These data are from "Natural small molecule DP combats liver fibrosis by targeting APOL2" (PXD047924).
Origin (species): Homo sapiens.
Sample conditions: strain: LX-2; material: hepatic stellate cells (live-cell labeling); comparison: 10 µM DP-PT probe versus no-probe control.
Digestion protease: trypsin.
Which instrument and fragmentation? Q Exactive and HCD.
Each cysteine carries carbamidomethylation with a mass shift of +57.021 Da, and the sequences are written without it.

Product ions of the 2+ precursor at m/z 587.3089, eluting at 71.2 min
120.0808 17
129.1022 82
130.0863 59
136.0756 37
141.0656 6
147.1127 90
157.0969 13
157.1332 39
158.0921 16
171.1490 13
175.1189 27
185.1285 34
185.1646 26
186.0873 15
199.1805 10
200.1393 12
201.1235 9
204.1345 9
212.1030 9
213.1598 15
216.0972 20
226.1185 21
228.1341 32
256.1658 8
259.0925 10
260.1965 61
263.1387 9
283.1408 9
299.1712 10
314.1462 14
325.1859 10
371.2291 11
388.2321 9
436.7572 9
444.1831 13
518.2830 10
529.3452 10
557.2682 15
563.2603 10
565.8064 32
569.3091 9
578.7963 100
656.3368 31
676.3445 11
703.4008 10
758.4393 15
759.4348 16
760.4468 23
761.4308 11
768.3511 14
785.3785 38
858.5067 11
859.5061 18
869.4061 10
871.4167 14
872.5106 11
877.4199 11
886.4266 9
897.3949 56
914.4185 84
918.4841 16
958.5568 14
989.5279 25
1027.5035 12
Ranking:
* (carb)-REDLVEEIK | 65%
Observed mass: 1172.603 Da
Matched peaks:
578.80,prec-NH3 2+
147.11,y1
914.42,b7
129.10,y1-H2O
260.20,y2
130.09,y1-NH3
897.39,b7-NH3
785.38,b6
656.34,b5
185.16,int LV-CO
557.27,b4
213.16,int LV
768.35,b6-NH3
444.18,b3
1027.50,b8
371.23,y3-H2O
518.28,y4
259.09,int EE
886.43,a7